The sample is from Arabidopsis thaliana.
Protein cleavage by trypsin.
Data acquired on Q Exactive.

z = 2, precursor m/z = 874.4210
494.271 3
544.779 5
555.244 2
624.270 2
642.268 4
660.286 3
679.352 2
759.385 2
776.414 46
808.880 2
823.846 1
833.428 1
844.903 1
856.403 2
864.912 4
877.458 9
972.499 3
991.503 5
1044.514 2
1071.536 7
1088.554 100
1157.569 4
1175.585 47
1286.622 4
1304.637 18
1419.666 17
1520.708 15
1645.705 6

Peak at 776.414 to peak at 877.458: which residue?
The two peaks differ by 101.044; this matches threonine (T), residue mass 101.048.

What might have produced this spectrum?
{"LNTDESPNTPGQYGVR": "almost certain"}

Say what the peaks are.
494.271: y4, 679.352: y6, 776.414: y7, 877.458: y8, 991.503: y9, 1088.554: y10, 544.779: y10++, 1175.585: y11, 1304.637: y12, 1419.666: y13, 1520.708: y14, 660.286: b6, 759.385: y7-NH3, 1071.536: y10-NH3, 1157.569: y11-H2O, 1286.622: y12-H2O, 808.880: y15-H2O++, 555.244: b5-H2O, 642.268: b6-H2O